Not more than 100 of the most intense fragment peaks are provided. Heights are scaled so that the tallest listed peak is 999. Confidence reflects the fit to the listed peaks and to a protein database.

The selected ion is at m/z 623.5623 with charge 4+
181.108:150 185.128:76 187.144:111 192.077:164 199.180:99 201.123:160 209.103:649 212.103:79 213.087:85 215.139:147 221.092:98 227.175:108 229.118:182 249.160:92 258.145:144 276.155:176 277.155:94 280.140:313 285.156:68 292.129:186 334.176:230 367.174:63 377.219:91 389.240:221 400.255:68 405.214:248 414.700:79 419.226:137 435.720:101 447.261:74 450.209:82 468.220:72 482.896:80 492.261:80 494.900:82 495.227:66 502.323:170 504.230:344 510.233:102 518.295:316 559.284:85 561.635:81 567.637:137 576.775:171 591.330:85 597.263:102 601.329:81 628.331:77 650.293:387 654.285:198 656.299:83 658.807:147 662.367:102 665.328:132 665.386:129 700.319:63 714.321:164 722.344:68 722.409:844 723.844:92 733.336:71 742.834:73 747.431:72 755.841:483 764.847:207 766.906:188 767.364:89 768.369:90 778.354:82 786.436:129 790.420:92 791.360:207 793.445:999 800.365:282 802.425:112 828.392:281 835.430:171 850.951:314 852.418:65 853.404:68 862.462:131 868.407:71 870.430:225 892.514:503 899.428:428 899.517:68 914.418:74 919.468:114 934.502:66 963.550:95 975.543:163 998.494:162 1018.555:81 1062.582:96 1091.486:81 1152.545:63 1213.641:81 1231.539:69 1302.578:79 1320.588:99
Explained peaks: y2 (276.155), y3 (389.240), y4 (502.323), y5 (665.386), y6 (722.409), y7 (793.445), y8 (892.514), y9 (963.550), b2 (209.103), b3 (280.140), b4 (367.174), b5 (468.220), b6 (597.263), b7 (654.285), b8 (767.364), b11 (1152.545), b11^2+ (576.775), b12^2+ (650.293), b13^2+ (714.321), b14^2+ (764.847), b14^3+ (510.233), b15^2+ (800.365), y2-H2O (258.145), b5-H2O (450.209), b14-H2O^2+ (755.841), b15-H2O^2+ (791.360), a2 (181.108), IT-CO internal (187.144), LI-CO internal (199.180), IT internal (215.139), GY internal (221.092), LI internal (227.175), YL-CO internal (249.160), YL internal (277.155), AGY internal (292.129), GYL internal (334.176), AGYL internal (405.214), GYLI internal (447.261), b8 13C (768.369)
Sequences that fit: {"AHASTEGITHFM[+15.9949]QTAVAGYLIEK": "99%"}
Mods: oxidation on M12
Molecular formula: C110H171N29O35S
Calculated mass: 2490.2213 Da
Precursor error: -0.5 ppm
Backbone bonds with an ion: 18 of 22
Species: Chlorobaculum tepidum
Precursor neutral mass: 2490.220 Da
Order taken from the database: A1-H2, T9-F11, E22-K23

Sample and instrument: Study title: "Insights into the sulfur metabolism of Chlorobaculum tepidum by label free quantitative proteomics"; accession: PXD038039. The sample derives from Chlorobaculum tepidum TLS. Sample details: material: whole cell lysate; time: 20 hours post incubation. enzyme=trypsin. The fragmentation method was HCD.